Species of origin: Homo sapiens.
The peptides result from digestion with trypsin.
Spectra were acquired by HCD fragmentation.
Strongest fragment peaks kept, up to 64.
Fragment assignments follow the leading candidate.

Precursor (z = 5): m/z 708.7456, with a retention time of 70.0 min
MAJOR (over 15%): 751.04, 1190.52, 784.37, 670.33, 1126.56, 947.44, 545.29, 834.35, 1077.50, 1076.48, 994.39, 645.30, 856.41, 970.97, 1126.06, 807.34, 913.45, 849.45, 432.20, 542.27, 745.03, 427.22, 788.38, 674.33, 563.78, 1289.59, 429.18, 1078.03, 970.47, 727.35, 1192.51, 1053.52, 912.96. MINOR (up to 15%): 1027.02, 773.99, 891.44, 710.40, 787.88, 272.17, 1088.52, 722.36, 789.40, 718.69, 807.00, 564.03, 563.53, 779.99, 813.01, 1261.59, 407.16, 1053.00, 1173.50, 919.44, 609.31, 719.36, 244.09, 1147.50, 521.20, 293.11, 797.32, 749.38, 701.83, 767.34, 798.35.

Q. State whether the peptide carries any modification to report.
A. Yes (carbamylation on the N-terminus).

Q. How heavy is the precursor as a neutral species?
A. Result 3538.692 Da; calc: (m/z − 1.00728) × 5.

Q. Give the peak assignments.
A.
* 1088.52 = y8+
* 722.36 = y11++
* 787.88 = y12++
* 856.41 = y13++
* 912.96 = y14++
* 970.47 = y15++
* 1027.02 = y16++
* 718.69 = y17+++
* 1126.06 = y18++
* 751.04 = y18+++
* 919.44 = y22+++
* 429.18 = b3+
* 542.27 = b4+
* 670.33 = b5+
* 727.35 = b6+
* 784.37 = b7+
* 947.44 = b8+
* 1076.48 = b9+
* 1190.52 = b10+
* 1289.59 = b11+
* 645.30 = b11++
* 767.34 = b7-NH3+
* 1173.50 = b10-NH3+
* 1261.59 = a11+
* 244.09 = internal EN
* 293.11 = internal YE
* 407.16 = internal YEN
* 427.22 = internal PTID
* 913.45 = y14++ 13C
* 970.97 = y15++ 13C
* 1126.56 = y18++ 13C

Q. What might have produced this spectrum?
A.
1. [+43.0058]-DNRIQGGYENVPTIDIHMNQIGFEREWHK (prob. 0.99)

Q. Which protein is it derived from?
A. Procollagen-lysine,2-oxoglutarate 5-dioxygenase 1 (PLOD1, Q02809), residues 586 to 614.

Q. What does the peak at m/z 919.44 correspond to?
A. m/z 919.44, ion y22+++, the last 22 residues (YENVPTIDIHMNQIGFEREWHK), charge 3+.